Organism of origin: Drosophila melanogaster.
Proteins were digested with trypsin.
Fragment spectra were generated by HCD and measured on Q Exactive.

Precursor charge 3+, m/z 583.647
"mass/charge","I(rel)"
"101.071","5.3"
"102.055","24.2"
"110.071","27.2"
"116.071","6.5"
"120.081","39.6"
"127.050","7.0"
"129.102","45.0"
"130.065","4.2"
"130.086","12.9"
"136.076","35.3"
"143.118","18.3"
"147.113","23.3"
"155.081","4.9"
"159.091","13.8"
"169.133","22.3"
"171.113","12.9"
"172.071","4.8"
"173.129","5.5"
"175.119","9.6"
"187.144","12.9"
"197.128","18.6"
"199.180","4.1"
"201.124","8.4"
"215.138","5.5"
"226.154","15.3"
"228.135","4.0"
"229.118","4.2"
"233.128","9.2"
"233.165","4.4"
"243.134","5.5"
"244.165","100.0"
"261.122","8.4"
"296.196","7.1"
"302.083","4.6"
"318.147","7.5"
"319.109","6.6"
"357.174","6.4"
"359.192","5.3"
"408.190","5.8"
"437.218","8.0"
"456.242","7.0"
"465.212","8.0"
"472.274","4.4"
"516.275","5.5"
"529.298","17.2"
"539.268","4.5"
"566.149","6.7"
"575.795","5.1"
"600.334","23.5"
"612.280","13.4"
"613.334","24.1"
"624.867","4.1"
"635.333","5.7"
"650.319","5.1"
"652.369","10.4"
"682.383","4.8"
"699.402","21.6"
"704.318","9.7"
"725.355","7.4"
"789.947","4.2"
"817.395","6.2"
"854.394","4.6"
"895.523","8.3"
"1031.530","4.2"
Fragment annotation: 244.165 y2, 129.102 y1-18, 120.081 Imm-F, 136.076 Imm-Y, 102.055 Imm-E, 600.334 y6, 147.113 y1, 169.133 int(PV-28), 699.402 y7, 197.128 int(PV), 143.118 int(VA-28), 529.298 y5, 226.154 y2-18, 612.280 b5, 171.113 int(VA), 130.086 y1-17, 233.128 int(PY-28), 261.122 int(PY), 201.124 int(LD-28), 895.523 y9, 437.218 a4, 465.212 b4, 296.196 int(PVV), 357.174 int(AGLD), 408.190 int(PYF), 215.138 int(IE-28), 243.134 int(IE), 359.192 y3, 650.319 int(PYFIE), 155.081 int(GP), 472.274 y4, 229.118 int(LD), 228.135 int(VAG)
Ranked matches:
1) FGPYFIEPVVAGLDPK: confident, 99%
Modifications: none
Calculated mass: 1747.9185 Da
Intensity explained: 70%
Cleavages seen: 10 of 15
Species: Drosophila melanogaster